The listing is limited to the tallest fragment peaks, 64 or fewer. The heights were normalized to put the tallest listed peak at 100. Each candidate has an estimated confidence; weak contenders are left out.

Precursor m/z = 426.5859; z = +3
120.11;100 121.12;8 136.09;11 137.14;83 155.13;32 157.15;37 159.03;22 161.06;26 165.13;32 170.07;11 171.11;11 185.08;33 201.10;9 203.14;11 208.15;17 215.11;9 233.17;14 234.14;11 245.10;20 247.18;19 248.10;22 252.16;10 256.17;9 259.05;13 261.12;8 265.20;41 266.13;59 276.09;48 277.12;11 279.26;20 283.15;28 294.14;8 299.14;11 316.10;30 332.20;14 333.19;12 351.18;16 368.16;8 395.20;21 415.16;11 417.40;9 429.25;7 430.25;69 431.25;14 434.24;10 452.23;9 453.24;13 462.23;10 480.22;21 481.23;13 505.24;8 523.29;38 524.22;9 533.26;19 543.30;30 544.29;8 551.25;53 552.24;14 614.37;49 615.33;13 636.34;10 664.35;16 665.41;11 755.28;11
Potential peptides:
1. K(+8)VDEAIALFQK(+8): 99%
PTMs: a heavy SILAC label on K1 and a heavy SILAC label on K11
Molecular formula: C46[13C]12H96N10[15N]4O17
Theoretical neutral mass: 1276.7362 Da
Precursor mass error: -0.2 ppm
Cleavages seen: 8 of 10
Observed mass: 1276.736 Da
Peaks accounted for:
mz,ion
120.11,immonium F
137.14,y1-H2O
155.13,y1
208.15,a2
265.20,y2-H2O
266.13,y2-NH3
276.09,b5++
283.15,y2
351.18,b3
368.16,b7++
430.25,y3
431.25,y3 M+1
452.23,a4
462.23,b4-H2O
480.22,b4
533.26,b5-H2O
543.30,y4
544.29,y4 M+1
551.25,b5
552.24,b5 M+1
614.37,y5
615.33,y5 M+1
664.35,b6

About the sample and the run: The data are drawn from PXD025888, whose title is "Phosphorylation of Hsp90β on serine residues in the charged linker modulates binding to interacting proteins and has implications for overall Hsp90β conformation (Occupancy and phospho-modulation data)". Sample organism: Homo sapiens. Run on Orbitrap Fusion. The fragment scans are low resolution (about ±0.5 m/z).